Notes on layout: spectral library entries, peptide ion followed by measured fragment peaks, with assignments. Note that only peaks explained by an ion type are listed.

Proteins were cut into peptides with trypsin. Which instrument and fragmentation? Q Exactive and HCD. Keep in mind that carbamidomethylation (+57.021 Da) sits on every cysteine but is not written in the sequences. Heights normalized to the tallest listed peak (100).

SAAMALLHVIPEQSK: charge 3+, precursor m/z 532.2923
110.072, Intensität 9 immonium H
129.102, Intensität 6 y1-H2O
131.081, Intensität 100 a2
147.113, Intensität 5 y1
159.076, Intensität 68 b2
175.090, Intensität 11 internal AM-CO
185.128, Intensität 4 internal AL
203.084, Intensität 12 internal AM
230.113, Intensität 25 b3
234.144, Intensität 10 y2
251.150, Intensität 5 internal LH
274.121, Intensität 15 internal AAM
316.169, Intensität 7 internal MAL
344.193, Intensität 5 y3-H2O
350.219, Intensität 7 internal LHV
355.160, Intensität 5 internal PEQ
362.202, Intensität 6 y3
387.206, Intensität 10 internal AMAL
469.258, Intensität 26 y8++
525.801, Intensität 8 y9++
582.339, Intensität 9 y10++
588.298, Intensität 63 y5
617.860, Intensität 30 y11++
683.380, Intensität 26 y12++
701.383, Intensität 24 y6
718.899, Intensität 46 y13++
800.449, Intensität 23 y7
937.508, Intensität 25 y8
1050.593, Intensität 8 y9
Probability: 0.99

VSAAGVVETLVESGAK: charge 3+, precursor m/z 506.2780
129.102, Intensität 13 y1-H2O
159.112, Intensität 15 a2
187.107, Intensität 16 b2
187.144, Intensität 13 internal TL-CO
201.123, Intensität 9 y2-NH3
215.139, Intensität 10 internal TL
229.118, Intensität 15 internal VE
240.134, Intensität 8 b3-H2O
275.171, Intensität 8 y3
287.134, Intensität 7 internal SAAG
358.207, Intensität 8 a5
362.203, Intensität 28 y4
368.192, Intensität 25 b5-H2O
386.203, Intensität 20 b5
457.276, Intensität 9 a6
467.260, Intensität 19 b6-H2O
473.234, Intensität 7 y5-H2O
485.271, Intensität 31 b6
491.245, Intensität 37 y5
584.340, Intensität 9 b7
590.313, Intensität 100 y6
703.397, Intensität 31 y7
796.423, Intensität 10 b9-H2O
804.444, Intensität 36 y8
915.476, Intensität 18 y9-H2O
933.487, Intensität 25 y9
1014.543, Intensität 16 y10-H2O
1032.550, Intensität 10 y10
Probability: 0.99

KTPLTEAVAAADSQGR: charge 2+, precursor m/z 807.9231
175.119, Intensität 12 y1
183.149, Intensität 12 internal PL-CO
211.144, Intensität 12 internal PL
230.150, Intensität 20 b2
294.181, Intensität 19 internal TPL-H2O
312.191, Intensität 27 internal TPL
447.230, Intensität 30 y4
512.270, Intensität 16 internal PLTEA
562.257, Intensität 14 y5
611.340, Intensität 17 internal PLTEAV
633.293, Intensität 24 y6
684.350, Intensität 20 y14-H2O++
693.354, Intensität 100 y14++
704.331, Intensität 41 y7
743.877, Intensität 21 y15++
775.367, Intensität 67 y8
798.922, Intensität 50 p-H2O++
840.486, Intensität 14 b8
874.436, Intensität 38 y9
945.471, Intensität 34 y10
1074.516, Intensität 27 y11
1175.563, Intensität 39 y12
1385.699, Intensität 57 y14
Probability: 0.99

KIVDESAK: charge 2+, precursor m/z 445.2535
72.082, Intensität 20 immonium V
84.081, Intensität 79 immonium K-NH3
86.097, Intensität 18 immonium L/I
101.108, Intensität 6 a1
129.102, Intensität 100 y1-H2O
130.086, Intensität 10 y1-NH3
147.113, Intensität 19 y1
159.076, Intensität 2 internal SA
200.139, Intensität 2 y2-H2O
201.123, Intensität 2 y2-NH3
218.150, Intensität 9 y2
224.175, Intensität 4 b2-H2O
225.159, Intensität 7 b2-NH3
305.182, Intensität 8 y3
434.224, Intensität 10 y4
436.740, Intensität 20 p-NH3++
549.250, Intensität 9 y5
648.319, Intensität 36 y6
761.402, Intensität 18 y7
Probability: 0.99